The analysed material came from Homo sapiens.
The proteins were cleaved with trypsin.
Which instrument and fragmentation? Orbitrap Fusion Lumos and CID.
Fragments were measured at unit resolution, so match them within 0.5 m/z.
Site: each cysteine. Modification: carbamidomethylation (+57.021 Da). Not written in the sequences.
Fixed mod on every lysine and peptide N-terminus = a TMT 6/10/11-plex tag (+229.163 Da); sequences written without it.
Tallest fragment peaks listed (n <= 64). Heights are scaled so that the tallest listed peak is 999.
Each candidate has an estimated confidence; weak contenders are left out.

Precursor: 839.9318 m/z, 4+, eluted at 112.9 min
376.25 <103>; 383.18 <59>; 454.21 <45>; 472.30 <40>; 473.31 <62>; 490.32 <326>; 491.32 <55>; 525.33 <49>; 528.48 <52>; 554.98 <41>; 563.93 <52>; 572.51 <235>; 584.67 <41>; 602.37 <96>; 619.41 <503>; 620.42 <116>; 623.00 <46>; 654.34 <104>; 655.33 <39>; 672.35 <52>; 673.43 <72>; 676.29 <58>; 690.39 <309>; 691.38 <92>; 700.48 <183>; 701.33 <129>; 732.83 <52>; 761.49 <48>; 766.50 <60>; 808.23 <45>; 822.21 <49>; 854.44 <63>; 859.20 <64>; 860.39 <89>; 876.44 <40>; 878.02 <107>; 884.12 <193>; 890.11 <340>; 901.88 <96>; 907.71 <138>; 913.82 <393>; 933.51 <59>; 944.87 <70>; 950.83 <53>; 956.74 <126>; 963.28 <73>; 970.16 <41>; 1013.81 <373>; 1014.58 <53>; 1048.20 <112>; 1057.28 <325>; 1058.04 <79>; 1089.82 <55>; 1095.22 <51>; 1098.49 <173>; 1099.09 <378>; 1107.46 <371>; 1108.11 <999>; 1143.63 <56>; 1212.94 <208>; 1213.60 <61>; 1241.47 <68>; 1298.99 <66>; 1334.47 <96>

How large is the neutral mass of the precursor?
It is 3355.698 Da, since (m/z − 1.00728) × 4 gives that value.

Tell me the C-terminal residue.
Lysine, symbol K.

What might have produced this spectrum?
1) DAGVQPEEISYINAHATSTPLGDAAENK	almost certain

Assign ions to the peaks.
y1 (376.25), y2 (490.32), y3 (619.41), y4 (690.39), y5 (761.49), y6 (876.44), y7 (933.51), y9 (1143.63), y10++ (623.00), y16++ (913.82), y17++ (970.16), y19++ (1095.22), b5 (700.48), b14++ (859.20), b17++ (1013.81), b18++ (1057.28), b19++ (1107.46), b21++ (1212.94), b24++ (1334.47), y2-H2O (472.30), y3-NH3 (602.37), y4-NH3 (673.43), b18-H2O++ (1048.20), b19-H2O++ (1098.49), y9++ or b4 (572.51), y2 isotope (491.32), y3 isotope (620.42), y4 isotope (691.38)